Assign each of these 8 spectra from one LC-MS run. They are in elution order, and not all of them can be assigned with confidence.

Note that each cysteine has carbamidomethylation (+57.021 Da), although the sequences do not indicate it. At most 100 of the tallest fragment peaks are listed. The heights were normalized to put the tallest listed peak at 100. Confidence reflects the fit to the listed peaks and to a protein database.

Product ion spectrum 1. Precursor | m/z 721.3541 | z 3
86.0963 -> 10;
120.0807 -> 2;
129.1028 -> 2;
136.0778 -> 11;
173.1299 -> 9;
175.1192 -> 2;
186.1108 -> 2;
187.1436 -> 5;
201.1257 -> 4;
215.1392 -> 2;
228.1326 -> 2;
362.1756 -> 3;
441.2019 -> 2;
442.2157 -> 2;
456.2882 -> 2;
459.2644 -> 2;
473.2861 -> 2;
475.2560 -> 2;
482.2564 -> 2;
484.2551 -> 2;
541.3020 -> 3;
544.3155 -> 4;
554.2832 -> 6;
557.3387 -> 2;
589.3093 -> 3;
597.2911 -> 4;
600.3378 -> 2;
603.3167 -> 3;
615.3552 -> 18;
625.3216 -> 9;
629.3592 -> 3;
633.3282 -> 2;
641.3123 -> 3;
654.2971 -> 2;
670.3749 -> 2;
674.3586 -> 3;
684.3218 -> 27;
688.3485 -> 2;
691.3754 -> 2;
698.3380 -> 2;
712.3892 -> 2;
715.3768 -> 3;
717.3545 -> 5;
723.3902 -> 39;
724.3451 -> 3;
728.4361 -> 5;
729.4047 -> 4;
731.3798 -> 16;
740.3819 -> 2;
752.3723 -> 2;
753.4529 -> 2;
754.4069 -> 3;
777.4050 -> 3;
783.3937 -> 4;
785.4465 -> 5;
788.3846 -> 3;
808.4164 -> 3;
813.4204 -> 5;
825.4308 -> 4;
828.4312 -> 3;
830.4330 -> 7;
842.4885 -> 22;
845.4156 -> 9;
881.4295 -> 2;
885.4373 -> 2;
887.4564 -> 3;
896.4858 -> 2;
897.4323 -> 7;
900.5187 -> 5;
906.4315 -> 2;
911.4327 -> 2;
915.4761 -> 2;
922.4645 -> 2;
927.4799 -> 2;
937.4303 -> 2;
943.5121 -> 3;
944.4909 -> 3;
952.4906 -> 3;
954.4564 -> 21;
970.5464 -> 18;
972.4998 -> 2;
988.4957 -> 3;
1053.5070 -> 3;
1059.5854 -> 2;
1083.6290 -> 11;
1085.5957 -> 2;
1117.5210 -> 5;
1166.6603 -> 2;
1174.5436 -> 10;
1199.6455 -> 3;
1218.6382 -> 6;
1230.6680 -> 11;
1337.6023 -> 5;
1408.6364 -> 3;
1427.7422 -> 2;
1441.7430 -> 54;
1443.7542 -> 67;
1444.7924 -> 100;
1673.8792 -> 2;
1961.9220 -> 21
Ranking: {"SLPDVEIAYGYGNVSDTAYK": "probable, 90%"}
Modified residues: none; Theoretical neutral mass: 2161.0215 Da; Precursor error: +8.8 ppm
Assignments: L/I immonium at 86.0963, y1-H2O at 129.1028, Y immonium at 136.0778, a2 at 173.1299, b2 at 201.1257, int. PDVE at 441.2019, y4 at 482.2564, int. PDVEI at 554.2832, y5 at 597.2911, int. PDVEIA at 625.3216, b6 at 641.3123, y6 at 684.3218, y14-H2O++ at 752.3723, b7 at 754.4069, y7 at 783.3937, b8 at 825.4308, y8 at 897.4323, y9-NH3 at 937.4303, y9 at 954.4564, b9 at 988.4957, y10 at 1117.5210, y11 at 1174.5436, y12 at 1337.6023, y13 at 1408.6364, y18 at 1961.9220

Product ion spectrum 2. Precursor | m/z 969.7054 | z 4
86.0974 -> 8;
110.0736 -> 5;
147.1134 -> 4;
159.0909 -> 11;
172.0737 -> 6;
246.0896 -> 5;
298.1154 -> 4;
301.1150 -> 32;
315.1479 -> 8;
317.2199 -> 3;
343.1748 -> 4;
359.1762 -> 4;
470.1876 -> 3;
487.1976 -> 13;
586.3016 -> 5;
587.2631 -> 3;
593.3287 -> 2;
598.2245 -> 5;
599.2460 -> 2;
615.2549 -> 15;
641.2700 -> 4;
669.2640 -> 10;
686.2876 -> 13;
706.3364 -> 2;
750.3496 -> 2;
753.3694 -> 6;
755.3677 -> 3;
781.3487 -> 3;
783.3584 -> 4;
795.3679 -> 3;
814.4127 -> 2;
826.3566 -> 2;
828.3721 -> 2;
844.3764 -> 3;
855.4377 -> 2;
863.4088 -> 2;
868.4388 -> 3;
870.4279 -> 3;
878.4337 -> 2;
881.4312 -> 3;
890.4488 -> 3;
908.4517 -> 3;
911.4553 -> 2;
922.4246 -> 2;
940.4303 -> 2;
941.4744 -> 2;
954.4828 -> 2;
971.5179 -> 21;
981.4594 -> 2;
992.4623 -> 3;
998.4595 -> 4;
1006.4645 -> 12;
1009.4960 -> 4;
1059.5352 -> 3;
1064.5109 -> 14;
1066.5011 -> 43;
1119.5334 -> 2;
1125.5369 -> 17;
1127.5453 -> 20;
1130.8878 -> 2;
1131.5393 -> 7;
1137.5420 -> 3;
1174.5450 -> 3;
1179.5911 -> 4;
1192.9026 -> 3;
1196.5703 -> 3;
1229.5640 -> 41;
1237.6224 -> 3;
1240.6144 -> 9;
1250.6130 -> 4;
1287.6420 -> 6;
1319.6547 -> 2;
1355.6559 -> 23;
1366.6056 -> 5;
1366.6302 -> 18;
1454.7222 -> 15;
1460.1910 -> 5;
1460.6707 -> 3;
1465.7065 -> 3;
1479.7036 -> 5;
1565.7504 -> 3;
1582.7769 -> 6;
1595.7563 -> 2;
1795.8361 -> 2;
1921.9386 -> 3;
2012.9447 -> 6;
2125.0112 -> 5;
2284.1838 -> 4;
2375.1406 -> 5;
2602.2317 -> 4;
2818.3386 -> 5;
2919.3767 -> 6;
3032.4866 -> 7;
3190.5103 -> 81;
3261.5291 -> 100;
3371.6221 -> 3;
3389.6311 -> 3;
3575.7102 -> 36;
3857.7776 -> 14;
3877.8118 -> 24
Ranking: {"NGEWQAGTLTDDNVLHISEGSTALHYGQQCFEGLK": "secure, 99%"}
Modified residues: only the fixed ones; Theoretical neutral mass: 3874.7857 Da; Precursor error: +1.8 ppm
Assignments: L/I immonium at 86.0974, H immonium at 110.0736, y1 at 147.1134, W immonium at 159.0909, b2 at 172.0737, b3 at 301.1150, int. WQ at 315.1479, y3 at 317.2199, b4 at 487.1976, a5 at 587.2631, y5 at 593.3287, b5-NH3 at 598.2245, b5 at 615.2549, b6-NH3 at 669.2640, b6 at 686.2876, y6 at 753.3694, b8-H2O at 826.3566, y23+++ at 863.4088, y7 at 881.4312, b9-NH3 at 940.4303, y8-NH3 at 992.4623, y18++ at 1006.4645, y8 at 1009.4960, y9 at 1066.5011, y20++ at 1131.5393, y10 at 1229.5640, y22++ at 1237.6224, y11 at 1366.6302, y26++ at 1460.1910, y12 at 1479.7036, y29++ at 1595.7563, y16 at 1795.8361, y19 at 2125.0112, y21 at 2375.1406, y25 at 2818.3386, y26 at 2919.3767, y27 at 3032.4866, y29 at 3190.5103, y30 at 3261.5291, y31-H2O at 3371.6221, y31 at 3389.6311, y32 at 3575.7102

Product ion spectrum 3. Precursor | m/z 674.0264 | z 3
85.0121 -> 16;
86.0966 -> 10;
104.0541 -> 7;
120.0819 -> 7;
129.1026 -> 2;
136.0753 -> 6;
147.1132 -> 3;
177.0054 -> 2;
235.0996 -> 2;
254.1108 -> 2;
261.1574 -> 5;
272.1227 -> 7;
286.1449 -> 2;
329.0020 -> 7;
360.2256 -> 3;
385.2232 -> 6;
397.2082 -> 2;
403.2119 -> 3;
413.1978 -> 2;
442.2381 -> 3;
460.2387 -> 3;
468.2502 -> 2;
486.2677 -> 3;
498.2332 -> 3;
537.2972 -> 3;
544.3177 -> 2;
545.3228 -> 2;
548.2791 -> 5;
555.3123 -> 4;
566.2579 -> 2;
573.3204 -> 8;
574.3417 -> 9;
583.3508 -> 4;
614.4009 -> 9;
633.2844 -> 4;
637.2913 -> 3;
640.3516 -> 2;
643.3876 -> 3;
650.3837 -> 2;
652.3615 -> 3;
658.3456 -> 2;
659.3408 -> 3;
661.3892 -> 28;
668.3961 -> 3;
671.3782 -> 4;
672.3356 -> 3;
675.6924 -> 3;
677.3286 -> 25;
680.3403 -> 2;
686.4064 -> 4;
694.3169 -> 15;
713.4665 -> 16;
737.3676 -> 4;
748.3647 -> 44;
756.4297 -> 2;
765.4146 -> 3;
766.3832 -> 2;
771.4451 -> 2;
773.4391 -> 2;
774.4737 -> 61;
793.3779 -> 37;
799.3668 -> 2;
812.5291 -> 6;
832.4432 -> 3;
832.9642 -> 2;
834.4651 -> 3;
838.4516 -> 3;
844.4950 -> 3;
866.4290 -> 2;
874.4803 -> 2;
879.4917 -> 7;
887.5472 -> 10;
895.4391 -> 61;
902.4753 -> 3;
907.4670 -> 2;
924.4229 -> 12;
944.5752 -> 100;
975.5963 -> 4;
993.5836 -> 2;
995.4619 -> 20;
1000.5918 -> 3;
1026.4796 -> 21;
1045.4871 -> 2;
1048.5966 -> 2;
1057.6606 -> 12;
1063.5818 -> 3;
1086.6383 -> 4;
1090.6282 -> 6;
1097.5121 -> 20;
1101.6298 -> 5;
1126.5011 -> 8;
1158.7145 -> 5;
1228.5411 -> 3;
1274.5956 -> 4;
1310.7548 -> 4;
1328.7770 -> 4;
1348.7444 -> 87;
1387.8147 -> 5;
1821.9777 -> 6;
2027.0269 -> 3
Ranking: {"TPASFEPSIDYVVTKLPR": "probable, 90%"}
Modified residues: none; Theoretical neutral mass: 2019.0677 Da; Precursor error: -5.1 ppm; Protein: Carbamoyl phosphate synthase large chain (carB, A0A4Y9TH57)
Assignments: L/I immonium at 86.0966, F immonium at 120.0819, Y immonium at 136.0753, y9-NH3++ at 537.2972, y5 at 614.4009, b6 at 633.2844, y17+++ at 640.3516, y6 at 713.4665, b8-H2O at 799.3668, y7 at 812.5291, y14++ at 832.4432, b16-NH3++ at 866.4290, y16-H2O++ at 902.4753, y8 at 975.5963, b10 at 1045.4871, y9 at 1090.6282, y12 at 1387.8147, y16 at 1821.9777
Likely also present: LHEGEQVMAMFAENMGVK (3+), giving y1 at 147.1132, b5 at 566.2579, y6 at 677.3286, b6 at 694.3169, y7 at 748.3647, y8 at 895.4391, b8 at 924.4229, b9 at 995.4619, y9 at 1026.4796, y10 at 1097.5121, b10 at 1126.5011

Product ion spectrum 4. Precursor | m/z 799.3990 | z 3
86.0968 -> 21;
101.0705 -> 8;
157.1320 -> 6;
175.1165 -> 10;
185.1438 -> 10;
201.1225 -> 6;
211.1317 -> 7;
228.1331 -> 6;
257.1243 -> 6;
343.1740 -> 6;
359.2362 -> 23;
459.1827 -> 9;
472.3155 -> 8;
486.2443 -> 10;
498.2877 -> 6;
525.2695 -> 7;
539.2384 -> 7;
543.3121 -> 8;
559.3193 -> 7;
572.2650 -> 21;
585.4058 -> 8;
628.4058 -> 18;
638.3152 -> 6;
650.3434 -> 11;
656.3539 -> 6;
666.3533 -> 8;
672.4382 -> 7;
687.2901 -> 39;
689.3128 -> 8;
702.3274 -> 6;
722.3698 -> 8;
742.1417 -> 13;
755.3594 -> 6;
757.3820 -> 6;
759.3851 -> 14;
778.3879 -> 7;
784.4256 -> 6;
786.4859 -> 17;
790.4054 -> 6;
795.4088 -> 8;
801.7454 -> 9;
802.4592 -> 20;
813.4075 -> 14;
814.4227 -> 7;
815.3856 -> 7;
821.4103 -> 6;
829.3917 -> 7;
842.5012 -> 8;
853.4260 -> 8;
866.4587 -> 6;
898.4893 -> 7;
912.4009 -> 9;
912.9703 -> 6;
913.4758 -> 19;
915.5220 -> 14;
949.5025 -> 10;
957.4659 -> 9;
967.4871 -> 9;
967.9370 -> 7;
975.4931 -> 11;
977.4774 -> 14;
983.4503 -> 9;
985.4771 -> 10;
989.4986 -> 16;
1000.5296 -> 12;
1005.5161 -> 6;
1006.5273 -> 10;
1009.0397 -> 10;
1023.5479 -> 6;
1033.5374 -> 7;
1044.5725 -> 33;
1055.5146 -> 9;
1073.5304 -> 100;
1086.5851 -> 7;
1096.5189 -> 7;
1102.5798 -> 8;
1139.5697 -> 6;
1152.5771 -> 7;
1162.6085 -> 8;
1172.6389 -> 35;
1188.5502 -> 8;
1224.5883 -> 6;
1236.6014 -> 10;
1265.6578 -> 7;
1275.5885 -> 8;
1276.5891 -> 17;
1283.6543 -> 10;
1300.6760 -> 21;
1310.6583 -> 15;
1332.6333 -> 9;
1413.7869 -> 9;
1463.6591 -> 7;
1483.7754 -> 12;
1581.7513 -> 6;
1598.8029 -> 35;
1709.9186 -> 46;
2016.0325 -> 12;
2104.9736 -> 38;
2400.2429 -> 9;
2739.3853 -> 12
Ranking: {"SDQQLDPQALQQEENSLIALR": "probable, 90%"}
Modified residues: none; Theoretical neutral mass: 2395.1979 Da; Precursor error: -9.5 ppm; Protein: Lysine--tRNA ligase (lysS, C3KEB4)
Assignments: L/I immonium at 86.0968, Q immonium at 101.0705, y1 at 175.1165, y3 at 359.2362, b4 at 459.1827, y4 at 472.3155, b5 at 572.2650, y5 at 585.4058, int. PQALQQ at 666.3533, y6 at 672.4382, b6 at 687.2901, y7 at 786.4859, y8-NH3 at 898.4893, b8 at 912.4009, y16++ at 912.9703, y8 at 915.5220, b9 at 983.4503, y18++ at 1033.5374, y9 at 1044.5725, b10 at 1096.5189, y10 at 1172.6389, b11 at 1224.5883, y11-NH3 at 1283.6543, y11 at 1300.6760, y12 at 1413.7869, b13-H2O at 1463.6591, y15 at 1709.9186

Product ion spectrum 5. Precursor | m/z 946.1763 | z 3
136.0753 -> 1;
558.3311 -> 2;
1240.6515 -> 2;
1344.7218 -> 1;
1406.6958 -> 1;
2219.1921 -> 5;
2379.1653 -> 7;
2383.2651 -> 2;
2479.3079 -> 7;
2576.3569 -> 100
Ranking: {"FIPPYGSGGALYLRPFVIGTGDNIGVR": "uncertain, 60%"}
Assignments: Y immonium at 136.0753, y5 at 558.3311, y13 at 1344.7218, y22 at 2219.1921, y24 at 2479.3079, y25 at 2576.3569

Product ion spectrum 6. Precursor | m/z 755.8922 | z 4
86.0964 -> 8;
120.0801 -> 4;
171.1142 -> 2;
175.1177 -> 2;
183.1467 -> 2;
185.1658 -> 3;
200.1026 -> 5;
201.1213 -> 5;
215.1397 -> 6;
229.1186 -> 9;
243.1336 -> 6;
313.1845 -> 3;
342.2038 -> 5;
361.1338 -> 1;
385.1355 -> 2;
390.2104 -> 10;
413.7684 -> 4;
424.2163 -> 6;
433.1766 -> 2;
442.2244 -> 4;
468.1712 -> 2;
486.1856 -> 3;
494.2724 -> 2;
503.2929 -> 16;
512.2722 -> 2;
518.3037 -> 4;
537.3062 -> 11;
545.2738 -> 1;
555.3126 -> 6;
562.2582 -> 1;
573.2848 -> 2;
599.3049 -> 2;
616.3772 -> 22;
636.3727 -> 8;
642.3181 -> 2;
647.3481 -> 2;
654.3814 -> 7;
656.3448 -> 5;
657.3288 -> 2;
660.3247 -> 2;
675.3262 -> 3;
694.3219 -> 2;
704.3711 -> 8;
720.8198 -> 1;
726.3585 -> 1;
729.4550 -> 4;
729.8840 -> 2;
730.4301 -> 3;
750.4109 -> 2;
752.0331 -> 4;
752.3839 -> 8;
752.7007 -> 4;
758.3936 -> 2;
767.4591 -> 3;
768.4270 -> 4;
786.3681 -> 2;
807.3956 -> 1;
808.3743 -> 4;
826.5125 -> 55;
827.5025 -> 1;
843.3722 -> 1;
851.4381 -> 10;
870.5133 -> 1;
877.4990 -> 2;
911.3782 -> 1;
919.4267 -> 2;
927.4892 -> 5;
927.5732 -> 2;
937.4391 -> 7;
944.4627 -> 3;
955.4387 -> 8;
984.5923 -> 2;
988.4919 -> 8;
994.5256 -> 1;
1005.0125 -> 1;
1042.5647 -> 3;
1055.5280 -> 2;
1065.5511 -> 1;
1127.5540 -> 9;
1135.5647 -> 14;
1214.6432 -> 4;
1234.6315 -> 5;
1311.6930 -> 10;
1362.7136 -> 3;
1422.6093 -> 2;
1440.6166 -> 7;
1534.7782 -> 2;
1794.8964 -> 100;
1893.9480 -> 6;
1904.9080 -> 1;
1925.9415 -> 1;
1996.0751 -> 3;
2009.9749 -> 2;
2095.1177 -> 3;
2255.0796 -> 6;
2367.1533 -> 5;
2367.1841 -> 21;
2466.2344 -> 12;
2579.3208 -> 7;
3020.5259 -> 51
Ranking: {"ELAQLVLGSTDVPYGDKVFHFGEPFVR": "secure, 99%"}
Modified residues: none; Theoretical neutral mass: 3019.5444 Da; Precursor error: -1.5 ppm; Protein: Lysine--tRNA ligase (lysS, Q3KHF3)
Assignments: L/I immonium at 86.0964, F immonium at 120.0801, int. LG at 171.1142, y1 at 175.1177, int. AQ at 200.1026, a2 at 215.1397, b2 at 243.1336, int. LAQ at 313.1845, int. GSTD at 361.1338, b4-H2O at 424.2163, b4 at 442.2244, y13+++ at 512.2722, y4 at 518.3037, b5-H2O at 537.3062, b5 at 555.3126, b6-H2O at 636.3727, y5 at 647.3481, b6 at 654.3814, y6 at 704.3711, y20+++ at 752.0331, b7 at 767.4591, y7 at 851.4381, y8 at 988.4919, y17++ at 1005.0125, y18++ at 1055.5280, y20++ at 1127.5540, y9 at 1135.5647, y10 at 1234.6315, y11 at 1362.7136, y13 at 1534.7782, y15 at 1794.8964, y16 at 1893.9480, y21 at 2367.1841, y22 at 2466.2344, y23 at 2579.3208, precursor at 3020.5259

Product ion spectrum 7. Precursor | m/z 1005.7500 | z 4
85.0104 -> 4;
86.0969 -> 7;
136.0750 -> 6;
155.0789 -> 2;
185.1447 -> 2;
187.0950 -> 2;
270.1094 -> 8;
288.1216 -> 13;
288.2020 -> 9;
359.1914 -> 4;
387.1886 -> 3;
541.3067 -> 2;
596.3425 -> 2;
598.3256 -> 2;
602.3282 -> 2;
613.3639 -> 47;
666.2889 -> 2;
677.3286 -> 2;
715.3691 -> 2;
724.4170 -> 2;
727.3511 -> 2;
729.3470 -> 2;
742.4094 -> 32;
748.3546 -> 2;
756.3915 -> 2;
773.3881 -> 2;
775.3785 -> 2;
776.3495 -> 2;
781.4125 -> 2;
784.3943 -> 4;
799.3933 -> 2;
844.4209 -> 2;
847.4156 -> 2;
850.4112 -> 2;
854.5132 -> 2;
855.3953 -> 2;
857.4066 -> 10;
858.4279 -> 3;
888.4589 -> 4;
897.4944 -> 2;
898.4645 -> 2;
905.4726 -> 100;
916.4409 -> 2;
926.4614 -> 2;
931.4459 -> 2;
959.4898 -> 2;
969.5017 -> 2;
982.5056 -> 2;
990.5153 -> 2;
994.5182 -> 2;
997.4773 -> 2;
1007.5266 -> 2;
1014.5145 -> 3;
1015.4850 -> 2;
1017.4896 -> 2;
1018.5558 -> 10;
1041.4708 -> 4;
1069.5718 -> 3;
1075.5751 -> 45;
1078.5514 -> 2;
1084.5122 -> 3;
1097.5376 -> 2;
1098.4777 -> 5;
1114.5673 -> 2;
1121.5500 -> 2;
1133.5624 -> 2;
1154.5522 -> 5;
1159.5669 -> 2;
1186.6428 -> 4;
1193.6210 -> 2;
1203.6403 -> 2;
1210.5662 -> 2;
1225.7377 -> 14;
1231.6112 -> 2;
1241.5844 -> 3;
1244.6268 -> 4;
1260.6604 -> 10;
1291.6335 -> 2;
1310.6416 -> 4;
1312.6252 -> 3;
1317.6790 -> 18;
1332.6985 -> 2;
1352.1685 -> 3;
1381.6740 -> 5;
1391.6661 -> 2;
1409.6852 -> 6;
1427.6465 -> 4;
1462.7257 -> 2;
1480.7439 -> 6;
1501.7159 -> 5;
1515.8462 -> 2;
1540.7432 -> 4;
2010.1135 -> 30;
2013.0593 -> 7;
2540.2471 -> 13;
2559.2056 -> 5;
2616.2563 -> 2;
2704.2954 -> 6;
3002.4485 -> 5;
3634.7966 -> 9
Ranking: {"ATDVPTYVEHGAADLGVAGKDVLMEYGGQGLYEPLDLR": "secure, 99%"}
Modified residues: none; Theoretical neutral mass: 4018.9622 Da; Precursor error: +2.1 ppm; Protein: ATP phosphoribosyltransferase (hisG, C3K8X5)
Assignments: L/I immonium at 86.0969, Y immonium at 136.0750, b2-H2O at 155.0789, b3-H2O at 270.1094, b3 at 288.1216, y2 at 288.2020, a4 at 359.1914, b4 at 387.1886, y5-NH3 at 596.3425, y10++ at 602.3282, y5 at 613.3639, y6 at 742.4094, b7 at 748.3546, y21+++ at 775.3785, b16++ at 799.3933, b8 at 847.4156, y7-NH3 at 888.4589, y7 at 905.4726, y8 at 1018.5558, y9 at 1075.5751, y10 at 1203.6403, y23-H2O++ at 1231.6112, b12 at 1241.5844, y11 at 1260.6604, b13 at 1312.6252, y12 at 1317.6790, b26++ at 1352.1685, y26-NH3++ at 1381.6740, b14 at 1427.6465, y13-H2O at 1462.7257, y13 at 1480.7439, b30++ at 1501.7159, b15 at 1540.7432, b25 at 2540.2471, b30 at 3002.4485

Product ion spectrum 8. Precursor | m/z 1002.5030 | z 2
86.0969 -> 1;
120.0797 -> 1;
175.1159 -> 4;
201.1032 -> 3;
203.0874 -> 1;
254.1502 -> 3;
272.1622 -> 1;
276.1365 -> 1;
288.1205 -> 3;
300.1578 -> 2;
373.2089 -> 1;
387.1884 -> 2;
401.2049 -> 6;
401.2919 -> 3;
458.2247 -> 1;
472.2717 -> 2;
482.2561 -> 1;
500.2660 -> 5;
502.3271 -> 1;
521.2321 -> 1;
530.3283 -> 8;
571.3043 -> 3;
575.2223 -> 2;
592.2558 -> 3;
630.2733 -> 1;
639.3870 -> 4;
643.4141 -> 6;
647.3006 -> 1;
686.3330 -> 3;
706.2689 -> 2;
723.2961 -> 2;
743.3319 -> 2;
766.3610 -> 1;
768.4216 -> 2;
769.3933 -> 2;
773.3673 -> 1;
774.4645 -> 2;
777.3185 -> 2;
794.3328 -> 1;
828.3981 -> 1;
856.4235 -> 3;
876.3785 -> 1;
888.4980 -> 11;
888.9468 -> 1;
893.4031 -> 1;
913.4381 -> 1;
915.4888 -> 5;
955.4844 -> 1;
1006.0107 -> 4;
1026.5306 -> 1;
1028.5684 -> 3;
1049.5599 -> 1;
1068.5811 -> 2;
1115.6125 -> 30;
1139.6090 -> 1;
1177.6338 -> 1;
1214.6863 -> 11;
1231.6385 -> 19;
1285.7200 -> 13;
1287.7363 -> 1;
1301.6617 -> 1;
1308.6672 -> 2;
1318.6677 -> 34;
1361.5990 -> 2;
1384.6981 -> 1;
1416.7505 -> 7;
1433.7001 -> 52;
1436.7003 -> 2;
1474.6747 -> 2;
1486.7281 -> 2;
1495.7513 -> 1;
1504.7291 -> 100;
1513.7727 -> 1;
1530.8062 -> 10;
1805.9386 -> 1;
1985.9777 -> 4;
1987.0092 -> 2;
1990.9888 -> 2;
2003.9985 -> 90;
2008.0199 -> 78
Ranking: {"LSAEVADSDLDNMLEILR": "secure, 99%"}
Modified residues: none; Theoretical neutral mass: 2002.9881 Da; Precursor error: +1.7 ppm; Protein: Trigger factor (tig, C3JYK1)
Assignments: L/I immonium at 86.0969, y1 at 175.1159, b3-H2O at 254.1502, b3 at 272.1622, int. SAE at 288.1205, int. AEV at 300.1578, a4 at 373.2089, int. SAEV at 387.1884, b4 at 401.2049, y3 at 401.2919, b5-H2O at 482.2561, b5 at 500.2660, y4 at 530.3283, b6 at 571.3043, y5 at 643.4141, b7 at 686.3330, b8 at 773.3673, y6 at 774.4645, y7 at 888.4980, y10 at 1231.6385, y11-NH3 at 1301.6617, y11 at 1318.6677, b13 at 1361.5990, y12 at 1433.7001, b14 at 1474.6747, y13-H2O at 1486.7281, y13 at 1504.7291, precursor at 2003.9985

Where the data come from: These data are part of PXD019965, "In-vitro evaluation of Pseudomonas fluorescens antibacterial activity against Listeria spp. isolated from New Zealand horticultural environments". Origin (species): Pseudomonas fluorescens. Sample details: material: cells; medium: BHI broth; time: 24 h growth; extract: whole-cell lysate, tryptic digest. The sample was digested using trypsin. Which instrument? TripleTOF 6600.